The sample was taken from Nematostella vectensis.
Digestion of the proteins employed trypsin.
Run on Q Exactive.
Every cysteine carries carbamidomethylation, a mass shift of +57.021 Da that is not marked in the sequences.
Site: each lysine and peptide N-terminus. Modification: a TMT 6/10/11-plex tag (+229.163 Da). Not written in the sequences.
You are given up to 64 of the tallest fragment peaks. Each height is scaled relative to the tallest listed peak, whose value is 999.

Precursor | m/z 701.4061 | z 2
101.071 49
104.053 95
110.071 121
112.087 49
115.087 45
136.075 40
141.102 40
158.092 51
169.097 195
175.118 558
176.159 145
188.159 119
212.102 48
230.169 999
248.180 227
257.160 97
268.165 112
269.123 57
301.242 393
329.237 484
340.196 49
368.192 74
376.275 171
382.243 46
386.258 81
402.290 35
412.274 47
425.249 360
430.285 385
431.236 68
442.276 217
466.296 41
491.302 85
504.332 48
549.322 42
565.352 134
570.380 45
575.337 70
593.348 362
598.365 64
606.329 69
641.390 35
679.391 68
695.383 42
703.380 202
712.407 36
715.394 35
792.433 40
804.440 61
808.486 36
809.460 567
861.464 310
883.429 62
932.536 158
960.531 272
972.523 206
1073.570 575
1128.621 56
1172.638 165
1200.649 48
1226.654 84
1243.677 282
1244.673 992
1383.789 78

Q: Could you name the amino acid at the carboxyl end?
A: Arginine, symbol R.

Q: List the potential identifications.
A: VTYPNGVPAVR
How sure: near certain, 99%

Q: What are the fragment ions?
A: 112.087 -> imm R-NH3 | 136.075 -> imm Y | 141.102 -> int PA-CO | 158.092 -> y1-NH3 | 169.097 -> int PA | 175.118 -> y1 | 212.102 -> int PN | 230.169 -> cleaved tag | 257.160 -> y2-NH3 | 268.165 -> int VPA | 269.123 -> int PNG | 301.242 -> a1 | 329.237 -> b1 | 368.192 -> int PNGV | 402.290 -> a2 | 412.274 -> b2-H2O | 425.249 -> y4-NH3 | 430.285 -> b2 | 442.276 -> y4 | 565.352 -> a3 | 575.337 -> b3-H2O | 593.348 -> b3 | 598.365 -> y6 | 695.383 -> y7-NH3 | 712.407 -> y7 | 792.433 -> y8-NH3 | 804.440 -> b5 | 809.460 -> y8 | 861.464 -> b6 | 932.536 -> a7 | 960.531 -> b7 | 972.523 -> y9 | 1073.570 -> y10 | 1128.621 -> b9

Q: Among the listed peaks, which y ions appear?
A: y1, y4, y6, y7, y8, y9 and y10.

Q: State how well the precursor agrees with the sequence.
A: We calculate m/z 701.4062, so the error is -0.2 ppm.

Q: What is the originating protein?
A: Complement component C3 (NvC3-1, B9X080), residues 370 to 380.

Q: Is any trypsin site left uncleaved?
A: None.